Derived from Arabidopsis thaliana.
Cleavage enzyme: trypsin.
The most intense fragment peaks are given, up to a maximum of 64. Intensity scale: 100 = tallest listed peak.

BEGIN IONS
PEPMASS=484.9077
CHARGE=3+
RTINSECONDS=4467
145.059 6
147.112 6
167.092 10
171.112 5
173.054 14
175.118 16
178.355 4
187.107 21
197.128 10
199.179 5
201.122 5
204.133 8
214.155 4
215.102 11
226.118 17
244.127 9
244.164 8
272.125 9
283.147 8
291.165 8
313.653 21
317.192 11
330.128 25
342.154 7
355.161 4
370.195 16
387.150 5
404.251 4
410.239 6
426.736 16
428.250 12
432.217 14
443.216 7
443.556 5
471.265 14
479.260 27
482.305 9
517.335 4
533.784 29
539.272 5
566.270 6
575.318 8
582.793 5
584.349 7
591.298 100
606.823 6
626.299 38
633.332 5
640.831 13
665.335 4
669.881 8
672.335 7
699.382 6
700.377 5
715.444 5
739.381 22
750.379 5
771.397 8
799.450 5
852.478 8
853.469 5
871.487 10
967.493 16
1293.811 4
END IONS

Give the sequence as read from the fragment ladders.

Precursor: m/z 484.9077; charge: 3+; neutral mass: 1451.701 Da.

y series, reading in from the C-terminus, initial value water plus a proton (19.018):
y1 175.118: +156.100 = R
y3 317.192: +142.074 = perhaps A + A
y4 432.217: +115.025 = D
y5 626.299: +194.082 = H(+57.02)
y6 739.381: +113.082 = L/I
y8 967.493: +228.112 = a gap that could be D + L/I, or E + V, or M + P
Last y ion to MH+: 485.22 = a gap, not read here

Start at 1.007 (a proton) and follow the b series from the N-terminus:
b2 173.054: +172.047 = a gap that could be D + G
b3 272.125: +99.071 = V
b4 387.150: +115.025 = D

Given the precursor mass, the b ion at 387.150 and the y ion at 967.493 break bonds that are 99.07 apart: V

From these steps alone: <172.047>VDV<228.112>LH[Carbamidomethyl]D<142.074>R. Mass does not tell L from I, so L stands for either.

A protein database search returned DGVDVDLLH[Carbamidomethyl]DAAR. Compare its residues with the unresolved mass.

172.047 = DG (calculated 172.048)
228.112 = DL (calculated 228.111)
142.074 = AA (calculated 142.074)
Its calculated mass is 1451.700 Da, and the precursor gives 1451.701.

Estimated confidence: probable
Peak annotations: 145.059 is a2 | 173.054 is b2 | 175.118 is y1 | 187.107 is internal VD-CO | 215.102 is internal VD | 244.127 is a3 | 272.125 is b3 | 313.653 is y5(2+) | 317.192 is y3 | 330.128 is internal DVD | 370.195 is y6(2+) | 387.150 is b4 | 426.736 is y7(2+) | 432.217 is y4 | 533.784 is y9(2+) | 591.298 is y10(2+) | 626.299 is y5 | 640.831 is y11(2+) | 739.381 is y6 | 967.493 is y8